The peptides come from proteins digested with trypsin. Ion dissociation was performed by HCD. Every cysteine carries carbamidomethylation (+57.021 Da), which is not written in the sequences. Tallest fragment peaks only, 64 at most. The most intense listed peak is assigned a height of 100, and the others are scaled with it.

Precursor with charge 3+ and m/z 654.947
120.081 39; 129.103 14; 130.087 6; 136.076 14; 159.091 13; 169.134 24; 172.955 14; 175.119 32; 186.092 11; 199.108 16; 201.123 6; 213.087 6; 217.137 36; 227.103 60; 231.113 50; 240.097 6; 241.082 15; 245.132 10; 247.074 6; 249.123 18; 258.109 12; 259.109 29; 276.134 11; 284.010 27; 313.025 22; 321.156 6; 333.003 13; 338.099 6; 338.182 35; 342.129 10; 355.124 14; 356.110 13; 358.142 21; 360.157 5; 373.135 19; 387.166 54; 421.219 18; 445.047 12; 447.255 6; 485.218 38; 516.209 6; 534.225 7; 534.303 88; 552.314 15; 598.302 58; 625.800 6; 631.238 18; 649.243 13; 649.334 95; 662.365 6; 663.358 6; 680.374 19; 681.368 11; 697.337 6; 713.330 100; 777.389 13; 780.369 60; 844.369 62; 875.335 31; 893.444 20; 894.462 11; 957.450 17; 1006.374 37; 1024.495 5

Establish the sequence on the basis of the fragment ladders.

Converting the precursor at m/z 654.947 (3+) to neutral mass gives 1961.819 Da.

Stepping through the y ions from the C-terminus, beginning from water plus a proton (19.018):
y1 175.119: +156.101 = R
y2 338.182: +163.063 = Y
y3 485.218: +147.036 = M(+15.99)
y4 598.302: +113.084 = L/I
y5 713.330: +115.028 = D
y6 844.369: +131.039 = M
y7 957.450: +113.081 = L/I
The whole peptide (MH+) lies 1005.38 above the last y ion, matching an unread stretch

Here is the b series, read from the N-terminus and starting from a proton (1.007):
b(n) 534.225: +533.218 = an unread stretch
b(n) 649.243: +115.018 = D
b(n) 875.335: +226.092 = a gap that may be E + P (this step gives no order)
b(n) 1006.374: +131.039 = M

Combined: [gap 533.218]D[gap 226.092]MLMDLM[+15.9949]YR. These steps give only the mass of each gap. Read L as L or I.

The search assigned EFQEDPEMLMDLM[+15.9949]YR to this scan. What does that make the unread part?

533.218: EFQE, 533.212 by calculation
226.092: PE, 226.095 by calculation
Its calculated mass is 1961.821 Da, and the precursor gives 1961.819.

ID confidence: almost certain, 98%
Ion assignments:
- 120.081: F immonium
- 136.076: Y immonium
- 175.119: y1
- 199.108: int. PE-CO
- 213.087: int. DP
- 217.137: int. ML-CO
- 227.103: int. PE
- 240.097: int. QE-H2O
- 245.132: int. ML
- 247.074: int. MD
- 249.123: a2
- 258.109: int. QE
- 259.109: b2-H2O
- 276.134: int. FQ
- 321.156: y2-NH3
- 338.182: y2
- 342.129: int. EDP
- 355.124: int. QED-H2O
- 358.142: int. PEM
- 360.157: int. LMD
- 373.135: int. QED
- 387.166: b3-H2O
- 421.219: y3-CH4SO
- 485.218: y3
- 516.209: b4-H2O
- 534.225: b4
- 534.303: y4-CH4SO
- 598.302: y4
- 631.238: b5-H2O
- 649.243: b5
- 649.334: y5-CH4SO
- 713.330: y5
- 780.369: y6-CH4SO
- 844.369: y6
- 875.335: b7
- 957.450: y7
- 1006.374: b8
- 1024.495: y8-CH4SO